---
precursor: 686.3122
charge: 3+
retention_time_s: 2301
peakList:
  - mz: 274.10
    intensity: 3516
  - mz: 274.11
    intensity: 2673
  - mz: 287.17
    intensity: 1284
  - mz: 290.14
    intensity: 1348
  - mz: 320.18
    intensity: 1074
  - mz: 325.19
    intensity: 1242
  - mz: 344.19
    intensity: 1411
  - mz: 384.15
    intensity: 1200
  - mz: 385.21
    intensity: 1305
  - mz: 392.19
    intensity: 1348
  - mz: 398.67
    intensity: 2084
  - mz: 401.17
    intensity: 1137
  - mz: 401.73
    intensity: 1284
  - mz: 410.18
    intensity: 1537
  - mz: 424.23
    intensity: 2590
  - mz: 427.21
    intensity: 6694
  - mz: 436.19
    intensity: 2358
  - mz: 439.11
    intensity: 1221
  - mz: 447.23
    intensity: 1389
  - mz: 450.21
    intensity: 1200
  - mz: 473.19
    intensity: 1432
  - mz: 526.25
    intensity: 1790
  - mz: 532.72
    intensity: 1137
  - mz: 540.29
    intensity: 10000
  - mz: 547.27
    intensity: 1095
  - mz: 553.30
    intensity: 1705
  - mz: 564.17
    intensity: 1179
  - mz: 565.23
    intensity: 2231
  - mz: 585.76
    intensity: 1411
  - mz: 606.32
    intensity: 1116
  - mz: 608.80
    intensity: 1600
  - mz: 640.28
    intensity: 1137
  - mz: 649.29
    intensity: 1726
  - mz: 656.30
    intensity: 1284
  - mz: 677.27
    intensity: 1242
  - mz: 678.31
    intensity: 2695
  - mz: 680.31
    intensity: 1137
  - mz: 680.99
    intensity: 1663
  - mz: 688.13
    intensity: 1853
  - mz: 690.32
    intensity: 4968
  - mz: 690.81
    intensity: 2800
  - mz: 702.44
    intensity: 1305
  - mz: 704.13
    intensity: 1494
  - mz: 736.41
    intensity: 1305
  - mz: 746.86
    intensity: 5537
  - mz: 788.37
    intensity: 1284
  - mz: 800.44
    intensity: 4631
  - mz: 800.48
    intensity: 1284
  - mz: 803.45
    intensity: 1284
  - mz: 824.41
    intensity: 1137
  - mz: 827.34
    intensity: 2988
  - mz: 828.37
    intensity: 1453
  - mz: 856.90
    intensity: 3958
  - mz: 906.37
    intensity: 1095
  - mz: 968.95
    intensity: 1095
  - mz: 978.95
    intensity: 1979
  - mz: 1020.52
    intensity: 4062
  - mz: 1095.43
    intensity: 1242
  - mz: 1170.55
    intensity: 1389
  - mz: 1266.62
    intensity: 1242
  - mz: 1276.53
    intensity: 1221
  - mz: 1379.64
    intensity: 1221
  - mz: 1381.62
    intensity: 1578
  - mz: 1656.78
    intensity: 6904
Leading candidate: TGDAGYLDEDGYLFIHDR [secure, 99%]
PTMs: none | Molecular formula: C91H129N23O32 | Theoretical neutral mass: 2055.9174 Da | Mass error: -1.3 ppm | Intensity explained: 42% | Cleavages seen: 9 of 17 | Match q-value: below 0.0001 | Taxon: Caulobacter vibrioides
Identified fragments:
274.11: b3
344.19: y5(2+)
384.15: b5-H2O
410.18: y3-NH3
424.23: int. YLF
427.21: y3
540.29: y4
565.23: b6
678.31: b7
680.31: parent-H2O(3+)
690.32: y11(2+)
746.86: y12(2+)
800.44: y6
856.90: y14(2+)
1020.52: y8
1379.64: y11

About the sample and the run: The sample comes from Caulobacter vibrioides NA1000. The sample: strain: NA1000; material: whole cells. Proteolytic enzyme: trypsin. The experiment used timsTOF Pro as its mass spectrometer.